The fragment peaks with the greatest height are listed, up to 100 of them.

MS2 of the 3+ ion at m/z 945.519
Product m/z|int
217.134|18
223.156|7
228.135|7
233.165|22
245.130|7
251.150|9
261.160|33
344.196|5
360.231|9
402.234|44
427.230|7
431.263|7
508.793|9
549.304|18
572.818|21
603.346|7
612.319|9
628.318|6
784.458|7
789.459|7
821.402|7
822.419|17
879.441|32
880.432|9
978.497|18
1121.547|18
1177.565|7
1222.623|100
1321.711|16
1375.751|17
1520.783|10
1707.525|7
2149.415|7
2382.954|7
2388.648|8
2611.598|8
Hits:
  FLVAATSVVGAAGAVGAAVPFVGSWFPSAK | 90%
Modified residues: none; Elemental formula: C135H204N32O35; Calculated mass: 2833.5167 Da; Cleavages seen: 13 of 29; Residues the ladder does not order: F1-L2, A5-T6, S7-V8, V9-V15, G16-A18, P20-F21, S24-W25, P27-K30
What each peak is:
1222.623  y11
402.234  y4
261.160  b2
879.441  y8
233.165  a2
549.304  y5
217.134  int(PF-CO)
978.497  y9
822.419  y7
1321.711  y12
1520.783  y15
360.231  b3
431.263  b4
603.346  b6
245.130  int(PF)
789.459  b8
228.135  int(VGA)
344.196  int(VPF)

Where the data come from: Peptides were produced with trypsin as the protease. The instrument was Q Exactive.